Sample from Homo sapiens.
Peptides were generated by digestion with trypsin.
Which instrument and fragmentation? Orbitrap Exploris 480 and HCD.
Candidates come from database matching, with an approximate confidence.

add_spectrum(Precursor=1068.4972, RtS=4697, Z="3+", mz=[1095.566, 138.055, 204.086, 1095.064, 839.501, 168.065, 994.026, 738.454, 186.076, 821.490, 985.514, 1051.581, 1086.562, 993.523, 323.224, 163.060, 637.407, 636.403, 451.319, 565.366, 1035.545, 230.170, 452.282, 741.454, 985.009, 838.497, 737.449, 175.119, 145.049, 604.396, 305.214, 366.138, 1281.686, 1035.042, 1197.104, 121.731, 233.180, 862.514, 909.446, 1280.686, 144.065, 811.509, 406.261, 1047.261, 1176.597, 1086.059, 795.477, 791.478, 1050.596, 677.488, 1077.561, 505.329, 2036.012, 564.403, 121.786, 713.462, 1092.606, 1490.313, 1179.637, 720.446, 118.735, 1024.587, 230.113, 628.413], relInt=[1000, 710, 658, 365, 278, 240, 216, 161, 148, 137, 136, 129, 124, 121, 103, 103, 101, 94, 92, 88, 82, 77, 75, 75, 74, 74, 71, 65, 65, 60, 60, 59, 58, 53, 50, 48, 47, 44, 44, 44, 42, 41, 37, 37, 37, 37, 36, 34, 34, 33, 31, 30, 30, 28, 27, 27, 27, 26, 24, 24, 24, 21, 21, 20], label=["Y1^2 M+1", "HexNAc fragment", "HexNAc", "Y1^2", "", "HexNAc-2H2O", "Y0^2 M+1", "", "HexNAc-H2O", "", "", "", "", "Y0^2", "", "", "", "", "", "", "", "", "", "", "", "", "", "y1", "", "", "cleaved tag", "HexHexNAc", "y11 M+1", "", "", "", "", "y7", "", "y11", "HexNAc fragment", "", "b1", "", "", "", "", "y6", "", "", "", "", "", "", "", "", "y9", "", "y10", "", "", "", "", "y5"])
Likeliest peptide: [TMTpro]-TAN[Glycan:HexNAc2Hex5]DTSTEAYNLLLR at M+1
Estimated confidence: probable
Close rivals: none close
Mods: a TMTpro tag on the N-terminus and an N-glycan of composition HexNAc2Hex5 on N3
Share of listed intensity explained: 57%
Bond coverage: 8 of 14
Source protein: Laminin subunit gamma-1 (LAMC1, P11047)
Location: 1203-1217
Protein's organism: Homo sapiens
Neutral mass: 3202.470 Da (M+1 peak)